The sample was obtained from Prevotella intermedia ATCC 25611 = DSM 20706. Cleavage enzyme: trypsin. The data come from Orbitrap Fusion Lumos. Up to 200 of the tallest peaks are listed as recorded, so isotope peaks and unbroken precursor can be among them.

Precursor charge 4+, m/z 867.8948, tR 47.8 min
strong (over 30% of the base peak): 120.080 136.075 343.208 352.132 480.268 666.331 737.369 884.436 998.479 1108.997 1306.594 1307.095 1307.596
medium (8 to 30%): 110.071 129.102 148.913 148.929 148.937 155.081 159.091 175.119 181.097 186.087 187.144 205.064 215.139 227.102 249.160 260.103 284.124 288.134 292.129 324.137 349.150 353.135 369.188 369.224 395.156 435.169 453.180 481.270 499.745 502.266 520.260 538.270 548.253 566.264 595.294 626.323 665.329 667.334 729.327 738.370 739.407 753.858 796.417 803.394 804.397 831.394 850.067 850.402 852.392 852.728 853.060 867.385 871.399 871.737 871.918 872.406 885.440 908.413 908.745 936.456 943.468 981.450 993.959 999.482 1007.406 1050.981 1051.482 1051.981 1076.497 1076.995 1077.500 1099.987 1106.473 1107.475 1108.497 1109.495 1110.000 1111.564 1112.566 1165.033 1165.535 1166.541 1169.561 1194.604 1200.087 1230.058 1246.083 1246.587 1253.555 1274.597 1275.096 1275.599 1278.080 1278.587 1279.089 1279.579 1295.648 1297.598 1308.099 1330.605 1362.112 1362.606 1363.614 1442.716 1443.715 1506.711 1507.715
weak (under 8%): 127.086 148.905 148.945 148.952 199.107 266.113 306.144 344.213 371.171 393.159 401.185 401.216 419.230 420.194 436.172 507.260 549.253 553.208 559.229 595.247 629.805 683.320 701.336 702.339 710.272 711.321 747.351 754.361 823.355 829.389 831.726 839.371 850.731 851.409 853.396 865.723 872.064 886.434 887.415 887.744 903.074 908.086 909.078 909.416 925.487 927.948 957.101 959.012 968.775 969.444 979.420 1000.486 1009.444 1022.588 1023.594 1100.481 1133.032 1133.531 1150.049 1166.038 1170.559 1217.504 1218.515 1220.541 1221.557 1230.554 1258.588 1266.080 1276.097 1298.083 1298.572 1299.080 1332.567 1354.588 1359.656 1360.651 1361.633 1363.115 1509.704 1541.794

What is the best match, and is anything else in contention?
M(ox)GFTLYQGPEIDDDQHVFTM(ox)LNFAADHPAR
How sure: very high
Competing matches: none close

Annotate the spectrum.
* 480.268 = y4
* 737.369 = y7
* 352.132 = b3
* 1307.095 = y23++ isotope
* 666.331 = y6
* 136.075 = imm(Y)
* 1306.594 = y23++
* 998.479 = y9
* 884.436 = y8
* 343.208 = y3
* 1108.997 = y19++ isotope
* 120.080 = imm(F)
* 1307.596 = y23++ 2nd isotope
* 435.169 = b4-H2O
* 292.129 = int YQ
* 205.064 = b2
* 738.370 = y7 isotope
* 1278.587 = y22++ isotope
* 548.253 = b5-H2O
* 1275.599 = y23-CH4SO++ 2nd isotope
* 1275.096 = y23-CH4SO++ isotope
* 453.180 = b4
* 885.440 = y8 isotope
* 1362.606 = y24-NH3++ isotope
* 481.270 = y4 isotope
* 999.482 = y9 isotope
* 1108.497 = y19++
* 1076.995 = y19-CH4SO++ isotope
* 595.294 = y5
* 1109.495 = y19++ 2nd isotope
* 284.124 = int GPE
* 853.060 = y22+++ 2nd isotope
* 1507.715 = y13 isotope
* 1506.711 = y13
* 288.134 = b3-CH4SO
* 1308.099 = y23++ 3rd isotope
* 1111.564 = y10
* 227.102 = int PE
* 1076.497 = y19-CH4SO++
* 1442.716 = y13-CH4SO
* 667.334 = y6 isotope
* 1279.089 = y22++ 2nd isotope
* 187.144 = int TL-CO
* 1278.080 = y22++
* 566.264 = b5
* 852.392 = y22+++
* 852.728 = y22+++ isotope
* 1050.981 = y18++
* 215.139 = int TL
* 871.737 = y23+++ isotope
* 1443.715 = y13-CH4SO isotope
* 1051.482 = y18++ isotope
* 1274.597 = y23-CH4SO++
* 1099.987 = y19-NH3++
* 499.745 = y9++
* 175.119 = y1
* 1165.535 = y20++ isotope
* 186.087 = int QG
* 729.327 = b6
* 1165.033 = y20++
* 502.266 = b5-CH4SO
* 1279.579 = y22++ 3rd isotope
* 1077.500 = y19-CH4SO++ 2nd isotope
* 1112.566 = y10 isotope
* 871.918 = y15++
* 1362.112 = y24-NH3++
* 155.081 = int GP
* 324.137 = a3
* 538.270 = a5
* 872.406 = y23+++ 3rd isotope
* 369.188 = y7++
* 1051.981 = y18++ 2nd isotope
* 1295.648 = y12-CH4SO
* 665.329 = b6-CH4SO
* 349.150 = int YQG
* 1110.000 = y19++ 3rd isotope
* 803.394 = y14++
* 353.135 = b3 isotope
* 1246.083 = y22-CH4SO++
* 110.071 = imm(H)
* 1246.587 = y22-CH4SO++ isotope
* 753.858 = y13++
* 871.399 = y23+++
* 1194.604 = y11-CH4SO
* 1297.598 = y23-H2O++
* 1166.541 = y20++ 3rd isotope
* 981.450 = y9-NH3
* 1363.614 = y24-NH3++ 3rd isotope
* 127.086 = int GP-CO
* 839.371 = b7-H2O
* 1359.656 = y12
* 872.064 = y23+++ 2nd isotope
* 436.172 = b4-H2O isotope
* 1000.486 = y9 2nd isotope
* 199.107 = int PE-CO
* 1298.083 = y23-NH3++
* 711.321 = b6-H2O
* 1166.038 = y20++ 2nd isotope
* 1360.651 = y12 isotope
* 1220.541 = y21-H2O++
* 1363.115 = y24-NH3++ 2nd isotope
* 1276.097 = y23-CH4SO++ 3rd isotope
* 1100.481 = y19-NH3++ isotope
* 701.336 = a6
* 1258.588 = y11
* 1541.794 = y14-CH4SO
* 754.361 = y13++ isotope
* 629.805 = y11++
* 853.396 = y22+++ 3rd isotope
* 266.113 = int GPE-H2O
* 1133.531 = y20-CH4SO++ isotope
* 344.213 = y3 isotope
* 419.230 = int GFTL
* 306.144 = int GFT
* 1133.032 = y20-CH4SO++
* 549.253 = b5-H2O isotope
* 702.339 = a6 isotope

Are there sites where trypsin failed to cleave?
No missed cleavages.

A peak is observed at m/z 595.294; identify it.
m/z 595.294 corresponds to y5, i.e. the last 5 residues (DHPAR), charge 1+.